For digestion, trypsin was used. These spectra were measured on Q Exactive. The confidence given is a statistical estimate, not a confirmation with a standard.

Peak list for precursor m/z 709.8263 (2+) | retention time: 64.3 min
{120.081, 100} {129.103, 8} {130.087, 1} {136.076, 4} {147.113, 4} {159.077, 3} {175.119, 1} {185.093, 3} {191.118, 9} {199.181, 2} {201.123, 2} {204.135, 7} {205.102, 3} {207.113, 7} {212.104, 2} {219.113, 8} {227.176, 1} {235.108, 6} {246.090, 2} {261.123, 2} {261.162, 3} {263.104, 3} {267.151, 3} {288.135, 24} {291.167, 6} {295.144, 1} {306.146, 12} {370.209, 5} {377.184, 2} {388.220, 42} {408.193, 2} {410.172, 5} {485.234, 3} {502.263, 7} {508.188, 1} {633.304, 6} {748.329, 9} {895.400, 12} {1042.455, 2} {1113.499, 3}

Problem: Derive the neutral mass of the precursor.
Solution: 1417.638 Da, obtained as 2 × (m/z − 1.00728).

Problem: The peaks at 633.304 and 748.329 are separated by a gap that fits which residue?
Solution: The interval measures 115.025 and matches aspartate (D), residue mass 115.027.

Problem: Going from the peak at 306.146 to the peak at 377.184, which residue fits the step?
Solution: The distance between the peaks is 71.038, which fits the residue mass of alanine (A), 71.037.

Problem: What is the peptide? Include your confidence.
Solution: ASFAFFDMNPSGK
Estimated probability: 0.99

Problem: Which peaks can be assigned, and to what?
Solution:
- 120.08: imm F
- 129.10: y1-H2O
- 130.09: y1-NH3
- 147.11: y1
- 159.08: b2
- 185.09: PS internal
- 191.12: FA-CO internal
- 204.14: y2
- 207.11: SF-CO internal
- 212.10: NP internal
- 219.11: FA internal
- 235.11: SF internal
- 246.09: MN internal
- 263.10: FD internal
- 267.15: FF-CO internal
- 288.14: b3-H2O
- 291.17: y3
- 295.14: FF internal
- 306.15: b3
- 370.21: y4-H2O
- 377.18: b4
- 388.22: y4
- 410.17: FFD internal
- 485.23: y5-NH3
- 502.26: y5
- 508.19: FDMN internal
- 633.30: y6
- 748.33: y7
- 895.40: y8
- 1113.50: y10

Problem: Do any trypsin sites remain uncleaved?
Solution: None were missed.